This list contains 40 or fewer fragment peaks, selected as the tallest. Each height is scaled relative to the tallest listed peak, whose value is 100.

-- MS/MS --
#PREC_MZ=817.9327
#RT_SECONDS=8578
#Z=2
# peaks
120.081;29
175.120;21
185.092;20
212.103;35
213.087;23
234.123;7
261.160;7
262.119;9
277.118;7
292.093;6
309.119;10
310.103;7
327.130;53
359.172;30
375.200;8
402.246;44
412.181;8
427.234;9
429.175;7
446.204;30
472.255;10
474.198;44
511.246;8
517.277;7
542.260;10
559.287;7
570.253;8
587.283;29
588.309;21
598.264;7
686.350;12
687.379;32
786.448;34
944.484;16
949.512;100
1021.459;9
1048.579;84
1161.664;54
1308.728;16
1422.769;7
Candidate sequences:
#1 DPNFLVYVVADQVR, very strong, 99%
Molecular formula: C75H115N19O22
Intensity explained: 90%
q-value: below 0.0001
Protein match: Amine oxidase (C34H4.1, O45144)
Residues: 121-134
Species: Caenorhabditis elegans
Stretches of unproven order: D1-P2, Q12-V13
Assignments: 949.512 = y8 | 1048.579 = y9 | 1161.664 = y10 | 327.130 = b3 | 402.246 = y3 | 474.198 = b4 | 212.103 = int PN | 786.448 = y7 | 687.379 = y6 | 446.204 = a4 | 359.172 = int PNF | 587.283 = b5 | 120.081 = Imm-F | 213.087 = b2 | 588.309 = y5 | 175.120 = y1 | 185.092 = a2 | 1308.728 = y11 | 686.350 = b6 | 472.255 = int PNFL | 309.119 = b3-H2O | 262.119 = int NF | 375.200 = int NFL | 570.253 = b5-NH3 | 517.277 = y4 | 310.103 = b3-NH3 | 1422.769 = y12 | 559.287 = a5 | 234.123 = int NF-CO | 261.160 = int FL

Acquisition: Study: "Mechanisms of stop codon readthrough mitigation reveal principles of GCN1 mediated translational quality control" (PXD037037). Species listed for the study: Caenorhabditis elegans and Homo sapiens. The digest was prepared with trypsin. Note that the data were acquired on Q Exactive HF with HCD fragmentation.